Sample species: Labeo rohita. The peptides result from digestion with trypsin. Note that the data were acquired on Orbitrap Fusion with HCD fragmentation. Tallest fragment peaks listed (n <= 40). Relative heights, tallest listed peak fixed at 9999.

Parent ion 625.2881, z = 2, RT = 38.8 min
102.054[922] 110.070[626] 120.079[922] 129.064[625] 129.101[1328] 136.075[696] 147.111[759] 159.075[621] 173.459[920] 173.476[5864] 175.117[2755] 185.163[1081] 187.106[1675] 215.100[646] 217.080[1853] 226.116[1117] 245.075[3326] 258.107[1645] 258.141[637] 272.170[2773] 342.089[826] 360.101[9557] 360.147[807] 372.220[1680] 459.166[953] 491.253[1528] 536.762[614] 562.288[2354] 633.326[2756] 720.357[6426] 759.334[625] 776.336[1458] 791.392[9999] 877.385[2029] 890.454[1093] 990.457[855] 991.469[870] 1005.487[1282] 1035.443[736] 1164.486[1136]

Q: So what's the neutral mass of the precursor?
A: 1248.562 Da = 2 × (m/z − 1.00728).

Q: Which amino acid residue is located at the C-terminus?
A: It is arginine (R).

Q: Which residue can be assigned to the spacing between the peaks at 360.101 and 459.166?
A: The interval measures 99.065 and matches valine (V), residue mass 99.068.

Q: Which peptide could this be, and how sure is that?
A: DEDVASAASSAAR (confidence 99%)

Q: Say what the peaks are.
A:
175.117 → y1
491.253 → y5
562.288 → y6
633.326 → y7
720.357 → y8
791.392 → y9
890.454 → y10
1005.487 → y11
245.075 → b2
360.101 → b3
459.166 → b4
342.089 → b3-H2O
217.080 → a2
159.075 → internal-AS
187.106 → internal-DV-CO
215.100 → internal-DV
258.141 → internal-VAS
102.054 → immonium E